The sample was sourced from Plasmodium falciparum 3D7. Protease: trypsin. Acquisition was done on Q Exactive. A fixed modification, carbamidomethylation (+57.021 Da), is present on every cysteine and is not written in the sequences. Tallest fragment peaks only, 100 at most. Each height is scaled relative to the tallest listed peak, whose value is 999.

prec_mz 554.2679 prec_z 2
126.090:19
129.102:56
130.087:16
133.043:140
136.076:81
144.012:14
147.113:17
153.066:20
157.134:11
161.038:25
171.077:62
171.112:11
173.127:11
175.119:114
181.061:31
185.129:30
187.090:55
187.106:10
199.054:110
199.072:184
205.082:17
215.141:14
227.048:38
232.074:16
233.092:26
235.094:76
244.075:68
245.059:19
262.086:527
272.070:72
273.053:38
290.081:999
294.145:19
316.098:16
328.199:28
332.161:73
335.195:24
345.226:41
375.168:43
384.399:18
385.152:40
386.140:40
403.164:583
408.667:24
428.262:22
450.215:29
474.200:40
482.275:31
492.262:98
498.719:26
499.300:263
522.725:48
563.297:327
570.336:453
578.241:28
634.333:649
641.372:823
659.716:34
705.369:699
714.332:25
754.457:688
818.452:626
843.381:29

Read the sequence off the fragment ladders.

The uncharged mass of the precursor at m/z 554.2679 (2+) is 1106.521 Da.

Starting from water plus a proton (19.018), the y series reads from the C-terminus:
y1 175.119: +156.101 = R
y? 345.226: +170.107 = a gap that fits A + V, or G + L/I (order open)
y? 492.262: +147.036 = M(+15.99)
y? 563.297: +71.035 = A
y? 634.333: +71.036 = A
y? 705.369: +71.036 = A
y? 818.452: +113.083 = L/I
How far from the last y ion to MH+? 289.08 = a gap that fits C(+57.02) + E (order open)

b ions read from the N-terminal end; the starting point is a proton (1.007):
b2 290.081: +289.074 = a gap that fits C(+57.02) + E (order open)
b3 403.164: +113.083 = L/I
b4 474.200: +71.036 = A

These singly charged ions give only part of the sequence: (289.074 Da)LAAAM[Oxidation](170.107 Da)R. Any L could be I.

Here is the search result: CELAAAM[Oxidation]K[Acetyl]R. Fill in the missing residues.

C[Carbamidomethyl]E weighs 289.073, for the gap of 289.074.
K[Acetyl] weighs 170.106, for the gap of 170.107.
The whole peptide comes to 1106.521 Da, against 1106.521 measured.

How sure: 0.90
Labelled peaks: 126.09 -> imm K(ac)-NH3, 133.04 -> a1, 157.13 -> int(LA-CO), 175.12 -> y1, 185.13 -> int(LA), 262.09 -> a2, 272.07 -> b2-H2O, 290.08 -> b2, 328.20 -> y2-NH3, 345.23 -> y2, 375.17 -> a3, 385.15 -> b3-H2O, 403.16 -> b3, 428.26 -> y3-CH4SO, 474.20 -> b4, 492.26 -> y3, 499.30 -> y4-CH4SO, 563.30 -> y4, 570.34 -> y5-CH4SO, 634.33 -> y5, 641.37 -> y6-CH4SO, 705.37 -> y6, 754.46 -> y7-CH4SO, 818.45 -> y7